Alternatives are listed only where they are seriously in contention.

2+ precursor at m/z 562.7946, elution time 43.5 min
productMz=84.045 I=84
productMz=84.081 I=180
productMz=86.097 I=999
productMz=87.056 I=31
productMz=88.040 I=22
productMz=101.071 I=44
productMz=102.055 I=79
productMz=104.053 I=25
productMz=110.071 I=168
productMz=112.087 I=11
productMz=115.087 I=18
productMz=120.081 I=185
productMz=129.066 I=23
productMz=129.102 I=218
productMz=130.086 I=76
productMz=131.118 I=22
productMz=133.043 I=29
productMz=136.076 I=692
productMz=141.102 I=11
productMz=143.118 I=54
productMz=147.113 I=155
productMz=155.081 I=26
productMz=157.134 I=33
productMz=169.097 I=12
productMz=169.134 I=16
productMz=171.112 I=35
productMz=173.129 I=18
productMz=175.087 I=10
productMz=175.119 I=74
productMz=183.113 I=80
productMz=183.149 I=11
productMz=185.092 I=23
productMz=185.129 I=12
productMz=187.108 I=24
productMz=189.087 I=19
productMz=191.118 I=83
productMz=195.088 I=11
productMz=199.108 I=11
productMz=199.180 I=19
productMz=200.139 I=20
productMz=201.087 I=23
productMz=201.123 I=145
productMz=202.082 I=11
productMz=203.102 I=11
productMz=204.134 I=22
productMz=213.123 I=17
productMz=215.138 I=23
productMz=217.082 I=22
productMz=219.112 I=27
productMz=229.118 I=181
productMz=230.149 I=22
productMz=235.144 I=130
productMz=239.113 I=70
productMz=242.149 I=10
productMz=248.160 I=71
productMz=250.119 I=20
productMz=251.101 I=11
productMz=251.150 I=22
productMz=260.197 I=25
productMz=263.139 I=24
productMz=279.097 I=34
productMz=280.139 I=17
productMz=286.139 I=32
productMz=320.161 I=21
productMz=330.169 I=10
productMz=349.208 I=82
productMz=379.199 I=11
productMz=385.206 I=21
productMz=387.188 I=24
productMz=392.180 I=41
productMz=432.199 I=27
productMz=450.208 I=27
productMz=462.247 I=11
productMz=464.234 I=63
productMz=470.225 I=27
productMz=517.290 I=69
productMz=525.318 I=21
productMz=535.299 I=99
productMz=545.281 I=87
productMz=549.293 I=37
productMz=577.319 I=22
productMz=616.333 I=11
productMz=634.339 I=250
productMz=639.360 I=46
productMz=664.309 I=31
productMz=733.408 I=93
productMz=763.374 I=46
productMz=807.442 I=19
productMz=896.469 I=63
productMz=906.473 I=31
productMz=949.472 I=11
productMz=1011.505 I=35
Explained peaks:
| m/z | ion |
|---|---|
| 147.113 | y(1) +K |
| 248.160 | y(2) +T |
| 349.208 | y(3) +T |
| 464.234 | y(4) +D |
| 577.319 | y(5) +L |
| 634.339 | y(6) +G |
| 733.408 | y(7) +V |
| 896.469 | y(8) +Y |
| 1011.505 | y(9) +D |
| 229.118 | b(2) +LD |
| 392.180 | b(3) +Y |
| 129.102 | y(1)-H2O |
| 130.086 | y(1)-NH3 |
| 230.149 | y(2)-H2O |
| 616.333 | y(6)-H2O |
| 201.123 | a(2) |
| 143.118 | internal-GL-CO |
| 171.112 | internal-GL |
| 185.092 | internal-TT-H2O |
| 189.087 | internal-DT-CO |
| 203.102 | internal-TT |
| 217.082 | internal-DT |
| 235.144 | internal-YV-CO |
| 251.101 | internal-DY-CO |
| 263.139 | internal-YV |
| 279.097 | internal-DY |
| 286.139 | internal-GLD |
| 320.161 | internal-YVG |
| 385.206 | internal-VGLD |
| 387.188 | internal-GLDT |
| 84.081 | immonium K-NH3 |
| 86.097 | immonium L/I |
| 88.040 | immonium D |
| 136.076 | immonium Y |
Likeliest peptide: LDYVGLDTTK
Match probability: 0.99
Mods: none
Chemical formula: C50H81N11O18
Theoretical neutral mass: 1123.5761 Da
Mass error: -1.3 ppm
Explained intensity: 65%
Taxon: Homo sapiens
Precursor neutral mass: 1123.575 Da
Stretches of unproven order: none

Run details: Source organism: Homo sapiens. Fragmentation mode: HCD.